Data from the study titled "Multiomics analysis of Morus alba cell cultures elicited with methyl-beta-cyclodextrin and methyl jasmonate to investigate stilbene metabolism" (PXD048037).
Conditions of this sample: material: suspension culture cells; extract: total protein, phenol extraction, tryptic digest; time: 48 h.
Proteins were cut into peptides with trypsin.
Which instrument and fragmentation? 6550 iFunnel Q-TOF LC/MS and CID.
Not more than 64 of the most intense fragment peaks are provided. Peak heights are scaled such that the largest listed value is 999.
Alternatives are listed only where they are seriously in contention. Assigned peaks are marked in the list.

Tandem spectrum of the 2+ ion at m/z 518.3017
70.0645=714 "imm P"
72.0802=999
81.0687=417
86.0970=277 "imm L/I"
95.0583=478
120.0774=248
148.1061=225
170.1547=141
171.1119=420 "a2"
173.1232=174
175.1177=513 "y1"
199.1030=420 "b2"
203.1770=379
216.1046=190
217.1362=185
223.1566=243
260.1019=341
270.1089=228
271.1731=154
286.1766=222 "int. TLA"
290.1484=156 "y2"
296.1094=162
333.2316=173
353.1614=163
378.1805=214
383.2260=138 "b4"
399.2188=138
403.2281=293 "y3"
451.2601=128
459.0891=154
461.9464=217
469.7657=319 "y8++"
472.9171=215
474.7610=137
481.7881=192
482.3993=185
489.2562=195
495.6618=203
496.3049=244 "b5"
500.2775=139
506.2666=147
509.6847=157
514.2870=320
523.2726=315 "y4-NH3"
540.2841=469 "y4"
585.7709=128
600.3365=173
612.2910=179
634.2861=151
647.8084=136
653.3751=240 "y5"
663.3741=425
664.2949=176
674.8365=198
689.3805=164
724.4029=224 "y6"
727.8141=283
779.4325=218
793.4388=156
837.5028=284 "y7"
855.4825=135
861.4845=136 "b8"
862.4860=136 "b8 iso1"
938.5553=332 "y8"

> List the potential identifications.
PTLAIHLDR
Match confidence: very strong
Not ruled out: nothing close

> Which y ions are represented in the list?
y1, y2, y3, y4, y5, y6, y7 and y8.

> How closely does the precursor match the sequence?
Compared with the calculated m/z (518.3009), the error amounts to +1.5 ppm.